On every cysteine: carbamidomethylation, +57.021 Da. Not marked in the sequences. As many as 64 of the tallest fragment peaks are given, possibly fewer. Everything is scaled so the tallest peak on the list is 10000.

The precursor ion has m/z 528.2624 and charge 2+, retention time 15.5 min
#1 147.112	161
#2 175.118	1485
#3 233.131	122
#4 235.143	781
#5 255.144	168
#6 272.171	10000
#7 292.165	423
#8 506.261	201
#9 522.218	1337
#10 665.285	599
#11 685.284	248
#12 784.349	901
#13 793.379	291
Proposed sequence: VYKN(deam)YDPR, confident
Molecular formula: C48H70N12O15
Monoisotopic mass: 1054.5084 Da
Precursor mass error: +1.8 ppm
Explained intensity: 97%
Bond coverage: 5 of 7
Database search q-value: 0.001
Observed mass: 1054.510 Da
Residues whose order the peaks leave open: V1-Y2, Y5-D6
Fragment matches: y1 at 175.118; a2 at 235.143; y2-NH3 at 255.144; y2 at 272.171; internal YK at 292.165; b4 at 506.261; internal KN(deam)YD at 522.218; y5 at 665.285; b6 at 784.349; y6 at 793.379

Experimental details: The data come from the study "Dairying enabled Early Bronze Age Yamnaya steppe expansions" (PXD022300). Sample conditions: organism: Homo sapiens; material: dental calculus (ancient). The proteins underwent trypsin digestion. Instrument of acquisition: Q Exactive HF.